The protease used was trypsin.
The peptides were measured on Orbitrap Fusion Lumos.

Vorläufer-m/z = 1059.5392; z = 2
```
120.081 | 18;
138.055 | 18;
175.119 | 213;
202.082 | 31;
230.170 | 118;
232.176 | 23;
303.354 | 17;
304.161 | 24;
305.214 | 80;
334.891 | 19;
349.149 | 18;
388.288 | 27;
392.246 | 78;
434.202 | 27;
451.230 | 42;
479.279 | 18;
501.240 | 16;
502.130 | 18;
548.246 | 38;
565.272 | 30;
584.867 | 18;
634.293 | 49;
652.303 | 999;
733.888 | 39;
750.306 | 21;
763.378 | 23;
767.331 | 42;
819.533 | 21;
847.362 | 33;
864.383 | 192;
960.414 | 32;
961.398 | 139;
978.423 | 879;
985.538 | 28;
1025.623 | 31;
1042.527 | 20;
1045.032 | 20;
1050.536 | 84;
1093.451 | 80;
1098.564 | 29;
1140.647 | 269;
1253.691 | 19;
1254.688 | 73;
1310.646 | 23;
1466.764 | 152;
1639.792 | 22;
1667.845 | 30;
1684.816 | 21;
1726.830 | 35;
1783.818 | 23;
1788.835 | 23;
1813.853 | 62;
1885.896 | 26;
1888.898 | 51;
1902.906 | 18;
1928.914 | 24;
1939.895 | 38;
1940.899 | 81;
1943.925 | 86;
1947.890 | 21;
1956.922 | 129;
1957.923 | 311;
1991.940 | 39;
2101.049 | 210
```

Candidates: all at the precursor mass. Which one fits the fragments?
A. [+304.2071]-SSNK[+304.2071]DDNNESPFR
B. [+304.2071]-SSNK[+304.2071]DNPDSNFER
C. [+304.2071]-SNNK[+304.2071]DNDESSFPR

Result: B, [+304.2071]-SSNK[+304.2071]DNPDSNFER. The number of matched b and y ions is 11 for A, 20 for B and 5 for C.

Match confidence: 99%
Peak assignments: {"120.081": "immonium F", "175.119": "y(1)", "202.082": "internal SN", "304.161": "y(2)", "305.214": "whole tag", "349.149": "internal SNF", "392.246": "b(1)", "434.202": "y(3)-NH3", "451.230": "y(3)", "479.279": "b(2)", "548.246": "y(4)-NH3", "565.272": "y(4)", "634.293": "y(5)-H2O", "652.303": "y(5)", "733.888": "b(8)(2+)", "750.306": "y(6)-NH3", "763.378": "y(10)(2+)", "767.331": "y(6)", "847.362": "y(7)-NH3", "864.383": "y(7)", "960.414": "y(8)-H2O", "961.398": "y(8)-NH3", "978.423": "y(8)", "1025.623": "b(4)", "1050.536": "prec-H2O(2+)", "1093.451": "y(9)", "1140.647": "b(5)", "1254.688": "b(6)", "1466.764": "b(8)", "1639.792": "y(11)", "1667.845": "b(10)", "1726.830": "y(12)"}